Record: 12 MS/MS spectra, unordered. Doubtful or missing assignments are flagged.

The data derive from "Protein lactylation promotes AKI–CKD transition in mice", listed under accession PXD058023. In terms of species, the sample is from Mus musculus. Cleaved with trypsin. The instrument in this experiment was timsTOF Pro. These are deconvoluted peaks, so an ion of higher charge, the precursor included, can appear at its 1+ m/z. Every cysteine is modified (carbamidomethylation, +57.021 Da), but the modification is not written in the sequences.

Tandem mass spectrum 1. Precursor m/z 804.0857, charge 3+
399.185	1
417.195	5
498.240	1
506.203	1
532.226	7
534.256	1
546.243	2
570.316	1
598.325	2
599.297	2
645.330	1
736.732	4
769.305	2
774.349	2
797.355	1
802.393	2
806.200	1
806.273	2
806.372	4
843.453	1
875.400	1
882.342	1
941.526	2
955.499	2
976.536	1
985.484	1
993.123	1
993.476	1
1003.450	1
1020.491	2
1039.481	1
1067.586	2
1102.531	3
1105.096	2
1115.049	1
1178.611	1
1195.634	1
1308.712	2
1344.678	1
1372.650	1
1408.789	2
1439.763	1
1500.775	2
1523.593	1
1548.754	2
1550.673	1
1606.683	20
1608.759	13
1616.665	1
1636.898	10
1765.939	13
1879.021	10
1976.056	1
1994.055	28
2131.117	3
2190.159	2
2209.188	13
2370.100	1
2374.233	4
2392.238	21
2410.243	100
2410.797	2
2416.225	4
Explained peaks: y9 1067.586; y10 1195.634; y10++ 598.325; y11 1308.712; y14 1636.898; y15 1765.939; y16 1879.021; y17 1994.055; y18+++ 736.732; b3 417.195; b4 532.226; b6 774.349; b7 875.400; b8 1003.450; b9 1102.531; y10-NH3 1178.611; y17-H2O 1976.056; y18-H2O 2190.159; b3-H2O 399.185; b10-H2O++ 599.297; parent 2410.243
Candidate sequences:
* SDK[+86.0368]DLETQVIQLNEQVHSLK [tentative, 40%]

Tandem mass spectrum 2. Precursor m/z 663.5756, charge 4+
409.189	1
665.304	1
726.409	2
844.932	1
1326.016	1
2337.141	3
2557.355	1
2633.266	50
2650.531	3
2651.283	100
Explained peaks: y6 726.409; y18 2337.141; b6++ 409.189; parent 2651.283
Candidate sequences:
* QWHVEHFVCAK[+86.0368]CEKPFLGHR [speculative, 20%]
* QWHVEHFVCAKCEK[+86.0368]PFLGHR [speculative, 15%]
Same sequence; the site is what is uncertain.

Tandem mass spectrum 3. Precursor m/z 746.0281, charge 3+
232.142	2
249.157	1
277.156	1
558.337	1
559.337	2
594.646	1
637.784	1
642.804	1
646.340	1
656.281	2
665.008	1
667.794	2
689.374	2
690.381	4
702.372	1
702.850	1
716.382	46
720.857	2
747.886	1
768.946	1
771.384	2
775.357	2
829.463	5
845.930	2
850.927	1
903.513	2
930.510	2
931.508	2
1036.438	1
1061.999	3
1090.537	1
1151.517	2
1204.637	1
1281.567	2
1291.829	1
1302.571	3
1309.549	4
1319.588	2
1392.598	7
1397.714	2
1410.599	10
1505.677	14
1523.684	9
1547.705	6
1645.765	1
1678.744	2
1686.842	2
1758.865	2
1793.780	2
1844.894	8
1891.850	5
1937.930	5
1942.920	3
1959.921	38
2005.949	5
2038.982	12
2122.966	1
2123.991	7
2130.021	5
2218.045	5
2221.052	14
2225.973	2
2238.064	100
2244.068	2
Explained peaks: y2 232.142; y5 558.337; y6 689.374; y7 903.513; y14 1686.842; y16 1844.894; y17 1959.921; y18 2122.966; y18++ 1061.999; b2 277.156; b13 1547.705; b14 1678.744; b16 1891.850; y17-NH3 1942.920; a2 249.157
Candidate sequences:
* LYDSAFHPDTGEK[+86.0368]MNVIGR [good, 90%]
Matched intensity: 20%

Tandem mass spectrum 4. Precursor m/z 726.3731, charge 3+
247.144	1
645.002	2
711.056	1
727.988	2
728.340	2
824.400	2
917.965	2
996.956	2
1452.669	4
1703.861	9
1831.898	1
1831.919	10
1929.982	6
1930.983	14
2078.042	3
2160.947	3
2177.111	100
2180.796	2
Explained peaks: y14 1703.861; y15 1831.898; y16 1930.983; y17 2078.042; b2 247.144; parent 2177.111
Candidate sequences:
* VFVQGYEK[+86.0368]GQPDEELKPK [speculative, 20%]
* VFVQGYEKGQPDEELK[+86.0368]PK [speculative, 15%]
Same sequence; the site is what is uncertain.

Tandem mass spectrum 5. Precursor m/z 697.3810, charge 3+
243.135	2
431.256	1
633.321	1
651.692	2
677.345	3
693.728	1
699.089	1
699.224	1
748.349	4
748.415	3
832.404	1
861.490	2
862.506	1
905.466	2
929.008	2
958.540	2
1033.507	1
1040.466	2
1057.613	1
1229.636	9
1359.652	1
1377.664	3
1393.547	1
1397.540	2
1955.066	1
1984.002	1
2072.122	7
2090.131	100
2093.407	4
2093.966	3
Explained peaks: y6 677.345; y8 905.466; y9 1033.507; y11 1229.636; y16+++ 651.692; b5 748.415; b6 861.490; b6++ 431.256; b7 958.540; b8 1057.613; parent 2090.131
Candidate sequences:
* HPLK[+86.0368]WLPVQDLGTEDKK [speculative, 35%]

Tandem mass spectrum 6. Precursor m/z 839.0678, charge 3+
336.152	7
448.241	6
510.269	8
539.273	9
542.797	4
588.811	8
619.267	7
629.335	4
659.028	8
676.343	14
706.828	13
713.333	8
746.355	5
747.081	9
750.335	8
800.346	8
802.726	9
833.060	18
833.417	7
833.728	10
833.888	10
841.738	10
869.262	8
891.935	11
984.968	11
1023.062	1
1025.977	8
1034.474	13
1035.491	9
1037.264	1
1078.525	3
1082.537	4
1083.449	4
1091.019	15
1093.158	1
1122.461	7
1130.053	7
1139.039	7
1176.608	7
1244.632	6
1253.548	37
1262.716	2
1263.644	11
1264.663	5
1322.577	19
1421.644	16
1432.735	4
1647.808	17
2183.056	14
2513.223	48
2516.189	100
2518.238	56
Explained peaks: y3 448.241; y5 676.343; y7++ 510.269; y12 1432.735; y14 1647.808; b9 1083.449; b11 1253.548; b17++ 984.968; b18++ 1034.474; b19++ 1091.019; y10-H2O 1244.632; b10-H2O 1122.461; b12-H2O 1322.577; b13-H2O 1421.644; b18-NH3++ 1025.977; parent-H2O+++ 833.060
Candidate sequences:
* EQLEHACSQGISVGK[+86.0368]EEVLCR [speculative, 35%]

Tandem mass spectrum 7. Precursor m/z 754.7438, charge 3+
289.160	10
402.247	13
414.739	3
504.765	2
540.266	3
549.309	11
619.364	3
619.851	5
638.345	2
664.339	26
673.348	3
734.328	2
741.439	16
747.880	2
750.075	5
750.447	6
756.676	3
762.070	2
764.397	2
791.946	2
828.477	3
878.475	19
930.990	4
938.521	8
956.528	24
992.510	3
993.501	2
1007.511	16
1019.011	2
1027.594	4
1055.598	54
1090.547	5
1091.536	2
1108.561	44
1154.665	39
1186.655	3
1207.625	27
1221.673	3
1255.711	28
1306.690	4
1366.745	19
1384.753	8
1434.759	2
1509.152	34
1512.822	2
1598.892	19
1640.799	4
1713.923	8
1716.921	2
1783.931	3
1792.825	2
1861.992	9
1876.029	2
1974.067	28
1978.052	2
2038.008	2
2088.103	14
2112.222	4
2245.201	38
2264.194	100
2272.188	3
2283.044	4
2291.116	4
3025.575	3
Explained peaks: y2 289.160; y3 402.247; y4 549.309; y5 664.339; y6 878.475; y7 1007.511; y8 1108.561; y9 1207.625; y10 1306.690; y11 1434.759; y16 1978.052; b6 741.439; b7 828.477; b7++ 414.739; b8 956.528; b9 1055.598; b10 1154.665; b11 1255.711; b12 1384.753; b13 1598.892; b14 1713.923; b15++ 930.990; b16 1974.067; b17 2088.103; y8-H2O 1090.547; y8-NH3 1091.536; b8-H2O 938.521; b11-NH3++ 619.851; b12-H2O 1366.745
Candidate sequences:
* RQPVFISQVVTEK[+86.0368]DFLNR [good, 90%]
Matched intensity: 63%

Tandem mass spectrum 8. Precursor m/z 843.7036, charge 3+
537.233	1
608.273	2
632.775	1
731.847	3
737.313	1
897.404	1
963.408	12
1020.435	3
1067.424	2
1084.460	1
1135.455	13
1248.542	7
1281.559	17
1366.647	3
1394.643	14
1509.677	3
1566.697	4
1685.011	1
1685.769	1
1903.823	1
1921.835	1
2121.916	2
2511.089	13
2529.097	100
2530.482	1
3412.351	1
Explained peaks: y4 537.233; y5 608.273; y6 737.313; y8 963.408; y9 1020.435; y10 1135.455; y11 1248.542; y12++ 731.847; b9 1067.424; b10 1281.559; b11 1394.643; b12 1509.677; b13 1566.697; b16 1921.835; b18 2121.916; b10-NH3++ 632.775; b16-H2O 1903.823; a11 1366.647; parent 2529.097
Candidate sequences:
* ATFGCHETYK[+86.0368]LDGPEEAECTK [tentative, 40%]

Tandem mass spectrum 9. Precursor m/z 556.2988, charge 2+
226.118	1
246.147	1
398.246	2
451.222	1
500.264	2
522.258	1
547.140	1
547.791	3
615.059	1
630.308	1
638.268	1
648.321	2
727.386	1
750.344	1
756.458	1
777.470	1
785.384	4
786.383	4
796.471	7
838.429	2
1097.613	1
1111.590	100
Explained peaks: y6++ 398.246; b6 638.268; y6-H2O 777.470; parent-NH3++ 547.791; parent 1111.590
Candidate sequences:
* GCVPSHIK[+86.0368]K [speculative, 25%]
* GCVPSHIKK[+86.0368] [speculative, 10%]
Same sequence; the site is what is uncertain.

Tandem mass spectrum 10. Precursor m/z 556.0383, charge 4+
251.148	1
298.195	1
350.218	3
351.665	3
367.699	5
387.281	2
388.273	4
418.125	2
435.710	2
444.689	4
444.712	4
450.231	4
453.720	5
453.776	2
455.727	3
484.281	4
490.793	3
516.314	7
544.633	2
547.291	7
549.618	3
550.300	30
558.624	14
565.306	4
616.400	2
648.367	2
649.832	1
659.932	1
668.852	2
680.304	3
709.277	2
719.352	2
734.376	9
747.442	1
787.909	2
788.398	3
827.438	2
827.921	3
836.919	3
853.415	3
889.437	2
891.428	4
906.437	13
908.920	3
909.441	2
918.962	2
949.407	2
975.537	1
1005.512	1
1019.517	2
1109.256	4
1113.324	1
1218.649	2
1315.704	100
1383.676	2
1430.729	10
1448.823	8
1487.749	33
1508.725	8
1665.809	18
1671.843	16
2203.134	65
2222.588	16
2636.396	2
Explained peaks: y4 516.314; y7 1019.517; y9 1218.649; y10 1315.704; y11 1430.729; y12 1487.749; y13++ 787.909; y14 1671.843; b3 350.218; b5 550.300; b7 734.376; b7++ 367.699; b9 906.437; b9++ 453.720; b15++ 853.415; y8-H2O++ 565.306; y10-NH3++ 649.832; y14-NH3++ 827.921; b9-H2O++ 444.712; b16-H2O++ 908.920; int HL 251.148
Candidate sequences:
* VHLAEPSGDPAKECK[+86.0368]EIVR [good, 85%]
Matched intensity: 54%

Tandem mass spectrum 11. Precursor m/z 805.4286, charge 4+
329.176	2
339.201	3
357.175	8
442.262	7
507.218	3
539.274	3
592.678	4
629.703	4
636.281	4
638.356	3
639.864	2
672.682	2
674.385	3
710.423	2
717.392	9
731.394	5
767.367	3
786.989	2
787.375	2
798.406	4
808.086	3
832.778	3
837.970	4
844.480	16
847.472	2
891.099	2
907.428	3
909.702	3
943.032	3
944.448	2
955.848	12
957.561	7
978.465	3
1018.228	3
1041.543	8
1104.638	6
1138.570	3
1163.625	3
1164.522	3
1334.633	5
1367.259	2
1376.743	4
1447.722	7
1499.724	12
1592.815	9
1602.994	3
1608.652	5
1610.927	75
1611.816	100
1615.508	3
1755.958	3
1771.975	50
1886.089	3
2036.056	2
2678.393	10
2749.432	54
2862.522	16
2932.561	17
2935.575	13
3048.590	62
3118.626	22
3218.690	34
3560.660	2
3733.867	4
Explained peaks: y5 710.423; y10++ 638.356; y12++ 717.392; y15++ 837.970; y16 1771.975; y17++ 943.032; y22+++ 808.086; y25 2678.393; y26 2749.432; y27 2862.522; y29 3048.590; b4 357.175; b14 1334.633; b15 1447.722; parent 3218.690; int LPGA 339.201
Candidate sequences:
* VADALANAAGHLDDLPGALSALSDLHAHK[+86.0368]LR [speculative, 35%]

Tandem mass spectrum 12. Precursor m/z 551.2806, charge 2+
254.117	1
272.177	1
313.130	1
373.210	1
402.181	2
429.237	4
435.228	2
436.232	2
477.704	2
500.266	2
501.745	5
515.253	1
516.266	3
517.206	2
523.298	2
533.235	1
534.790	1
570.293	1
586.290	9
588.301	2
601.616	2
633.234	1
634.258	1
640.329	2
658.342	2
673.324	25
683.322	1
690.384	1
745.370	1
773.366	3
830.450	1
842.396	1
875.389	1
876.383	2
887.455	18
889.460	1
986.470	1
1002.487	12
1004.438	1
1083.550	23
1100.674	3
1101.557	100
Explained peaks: y2 272.177; y5 515.253; y6 586.290; y7 673.324; y8 887.455; y9 1002.487; y9++ 501.745; b3 429.237; b4 516.266; b6 658.342; b7 773.366; y8-H2O++ 435.228; b6-H2O 640.329; a7 745.370; parent 1101.557; int K[+86.0368]SA 373.210
Candidate sequences:
* VDK[+86.0368]SAADGPR [good, 90%]
Matched intensity: 76%